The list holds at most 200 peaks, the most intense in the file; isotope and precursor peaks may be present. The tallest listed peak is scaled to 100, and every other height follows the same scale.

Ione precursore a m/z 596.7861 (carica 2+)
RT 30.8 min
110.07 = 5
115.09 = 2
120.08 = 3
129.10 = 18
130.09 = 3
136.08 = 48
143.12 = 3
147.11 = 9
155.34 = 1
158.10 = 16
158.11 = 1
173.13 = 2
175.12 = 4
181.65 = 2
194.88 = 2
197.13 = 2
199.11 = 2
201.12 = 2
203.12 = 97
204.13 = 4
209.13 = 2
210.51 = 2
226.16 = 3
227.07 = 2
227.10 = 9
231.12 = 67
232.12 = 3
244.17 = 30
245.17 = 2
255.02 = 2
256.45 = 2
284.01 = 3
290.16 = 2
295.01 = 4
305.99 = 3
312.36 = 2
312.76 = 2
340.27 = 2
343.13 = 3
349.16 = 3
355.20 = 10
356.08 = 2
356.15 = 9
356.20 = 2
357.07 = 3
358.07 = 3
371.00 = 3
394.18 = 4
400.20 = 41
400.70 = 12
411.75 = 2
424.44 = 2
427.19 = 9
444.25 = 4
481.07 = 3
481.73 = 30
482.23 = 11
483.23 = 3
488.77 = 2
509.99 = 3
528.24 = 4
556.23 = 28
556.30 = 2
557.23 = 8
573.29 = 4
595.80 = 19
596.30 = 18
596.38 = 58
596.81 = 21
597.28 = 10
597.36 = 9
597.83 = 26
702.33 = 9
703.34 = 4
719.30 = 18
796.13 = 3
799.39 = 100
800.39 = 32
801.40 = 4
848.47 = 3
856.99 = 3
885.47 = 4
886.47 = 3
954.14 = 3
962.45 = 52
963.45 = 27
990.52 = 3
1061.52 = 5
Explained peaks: y1-H2O 129.10 | y1-NH3 130.09 | imm(Y) 136.08 | y1 147.11 | int PE-CO 199.11 | a2 203.12 | a2 iso1 204.13 | y2-H2O 226.16 | int PE 227.10 | b2 231.12 | b2 iso1 232.12 | y2 244.17 | y2 iso1 245.17 | y3-H2O 355.20 | int PEE 356.15 | b3 394.18 | y7++ 400.20 | y7++ iso1 400.70 | int PEEA 427.19 | y4 444.25 | y8++ 481.73 | y8++ iso1 482.23 | int PEEAE 556.23 | int PEEAE iso1 557.23 | y5 573.29 | y6 702.33 | y6 iso1 703.34 | y7 799.39 | y7 iso1 800.39 | y7 iso2 801.40 | y8 962.45 | y8 iso1 963.45 | y9 1061.52
ID: MVYPEEAEPK, firm, 99%
Modified residues: none; Elemental formula: C53H81N11O18S; Calculated monoisotopic mass: 1191.5482 Da; Matched intensity: 69%; Cleavages seen: 8 of 9; Protein: DNA damage-binding protein 1 (DDB1, Q16531); Location: 835-844; Neutral mass: 1191.558 Da

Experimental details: The material is from Homo sapiens. Fragmentation: HCD.